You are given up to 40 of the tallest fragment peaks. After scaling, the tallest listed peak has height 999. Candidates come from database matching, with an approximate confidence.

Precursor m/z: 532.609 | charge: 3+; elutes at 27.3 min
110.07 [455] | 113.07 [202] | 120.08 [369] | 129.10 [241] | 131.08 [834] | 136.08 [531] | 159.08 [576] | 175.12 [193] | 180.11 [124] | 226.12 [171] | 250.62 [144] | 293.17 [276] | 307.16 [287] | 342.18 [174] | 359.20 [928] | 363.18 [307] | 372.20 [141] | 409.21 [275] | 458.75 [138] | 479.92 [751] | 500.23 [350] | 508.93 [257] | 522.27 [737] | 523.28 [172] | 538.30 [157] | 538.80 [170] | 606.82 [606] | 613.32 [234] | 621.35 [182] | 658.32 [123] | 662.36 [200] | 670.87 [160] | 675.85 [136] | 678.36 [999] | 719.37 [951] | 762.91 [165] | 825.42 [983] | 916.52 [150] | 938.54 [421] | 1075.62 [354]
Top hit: ASPQHHLFGVYPSR (0.99)
Modified residues: none
Molecular formula: C73H106N22O19
From protein: Pappalysin-2 (PAPPA2, Q9BXP8)
Position in protein: 61-74
Taxon: Homo sapiens
Order not shown by the fragments: P3-Q4, H5-L7, G9-V10, P12-S13
Peaks accounted for: y6 = 678.36 | y7 = 825.42 | y12^2+ = 719.37 | y3 = 359.20 | a2 = 131.08 | y12^3+ = 479.92 | y4 = 522.27 | y10^2+ = 606.82 | b2 = 159.08 | immonium Y = 136.08 | immonium H = 110.07 | immonium F = 120.08 | int PQHH = 500.23 | int PQH = 363.18 | y13^3+ = 508.93 | int PQHHL = 613.32 | y1 = 175.12 | y3-17 = 342.18 | int PQ = 226.12 | y3^2+ = 180.11

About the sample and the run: The origin of the sample is Homo sapiens. The sample was digested using trypsin. The fragmentation method was HCD.